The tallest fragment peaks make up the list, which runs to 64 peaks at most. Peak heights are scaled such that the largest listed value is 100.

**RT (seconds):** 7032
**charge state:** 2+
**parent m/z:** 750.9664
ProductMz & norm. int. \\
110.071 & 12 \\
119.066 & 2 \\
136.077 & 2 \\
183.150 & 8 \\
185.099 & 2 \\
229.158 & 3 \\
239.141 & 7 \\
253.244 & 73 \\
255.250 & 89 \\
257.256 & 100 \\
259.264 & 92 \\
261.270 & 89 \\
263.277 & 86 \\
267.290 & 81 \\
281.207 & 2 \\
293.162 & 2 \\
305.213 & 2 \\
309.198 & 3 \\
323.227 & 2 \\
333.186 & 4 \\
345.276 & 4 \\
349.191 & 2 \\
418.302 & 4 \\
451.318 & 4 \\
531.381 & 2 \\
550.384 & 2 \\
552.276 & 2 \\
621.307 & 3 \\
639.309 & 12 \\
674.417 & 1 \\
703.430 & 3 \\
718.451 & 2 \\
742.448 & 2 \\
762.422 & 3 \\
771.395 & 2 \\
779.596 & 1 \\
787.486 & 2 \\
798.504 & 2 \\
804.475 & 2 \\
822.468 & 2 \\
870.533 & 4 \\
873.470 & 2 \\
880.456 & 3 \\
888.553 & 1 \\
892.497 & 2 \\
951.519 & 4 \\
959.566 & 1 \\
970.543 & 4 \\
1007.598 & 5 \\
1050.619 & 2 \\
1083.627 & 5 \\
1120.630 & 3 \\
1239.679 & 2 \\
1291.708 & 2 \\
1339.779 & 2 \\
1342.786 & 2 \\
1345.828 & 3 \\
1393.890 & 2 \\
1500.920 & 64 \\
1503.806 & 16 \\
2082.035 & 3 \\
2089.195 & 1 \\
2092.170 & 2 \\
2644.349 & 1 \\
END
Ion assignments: 451.318 is y1 +K(tmtpro), 550.384 is y2 +V, 798.504 is y4 +TF, 970.543 is y6 +GD, 1083.627 is y7 +I, 418.302 is b1 +(tmtpro)-I, 531.381 is b2 +I, 703.430 is b4 +GD, 804.475 is b5 +T, 1050.619 is b7 +FV, 742.448 is p-NH3 2+, 1500.920 is p, 305.213 is whole tag
Rank 1: (tmtpro)-IIGDTFVK(tmtpro) - 90%
Molecular formula: C58[13C]14H119N11[15N]4O18; Monoisotopic mass: 1499.9209 Da; Backbone bonds with an ion: 6 of 7; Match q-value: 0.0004; Order not fixed by the main ion series: G3-D4

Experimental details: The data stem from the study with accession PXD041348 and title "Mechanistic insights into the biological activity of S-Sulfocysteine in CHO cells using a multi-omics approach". The sample was prepared from Cricetulus griseus. Protease used: trypsin. For these measurements the instrument was timsTOF Pro.